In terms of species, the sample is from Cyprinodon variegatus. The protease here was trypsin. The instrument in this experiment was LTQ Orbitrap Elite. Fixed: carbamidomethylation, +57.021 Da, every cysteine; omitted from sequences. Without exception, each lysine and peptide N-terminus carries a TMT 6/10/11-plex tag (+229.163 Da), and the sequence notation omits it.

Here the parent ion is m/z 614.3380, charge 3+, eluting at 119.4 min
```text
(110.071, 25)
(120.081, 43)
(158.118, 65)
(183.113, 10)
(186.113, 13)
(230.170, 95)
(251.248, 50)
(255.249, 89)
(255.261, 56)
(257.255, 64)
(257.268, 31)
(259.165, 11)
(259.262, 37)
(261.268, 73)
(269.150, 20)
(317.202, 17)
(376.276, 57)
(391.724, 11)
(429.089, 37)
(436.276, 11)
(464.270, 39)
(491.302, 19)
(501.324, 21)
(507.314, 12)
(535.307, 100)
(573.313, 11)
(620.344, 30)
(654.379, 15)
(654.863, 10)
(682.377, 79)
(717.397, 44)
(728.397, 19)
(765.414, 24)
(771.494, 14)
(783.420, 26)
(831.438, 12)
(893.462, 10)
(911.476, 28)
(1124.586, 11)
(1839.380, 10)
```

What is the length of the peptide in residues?
Peptide length = 12 residues.

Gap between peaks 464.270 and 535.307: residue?
gap=71.037; residue=alanine (A); residue mass=71.037

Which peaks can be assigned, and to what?
535.307 -> b3; 230.170 -> tag ion; 682.377 -> b4; 376.276 -> y1; 717.397 -> y4; 120.081 -> F immonium; 464.270 -> b2; 620.344 -> y3; 911.476 -> b6; 783.420 -> b5; 765.414 -> b5-H2O; 491.302 -> y2; 317.202 -> b1; 654.379 -> a4; 507.314 -> a3; 831.438 -> y5; 436.276 -> a2; 1124.586 -> b8; 893.462 -> b6-H2O

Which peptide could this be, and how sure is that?
SFAFTQVNPEDK
Conf.: probable

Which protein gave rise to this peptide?
60S ribosomal protein L7a (A0A3Q2E8Q3), residues 209 to 220.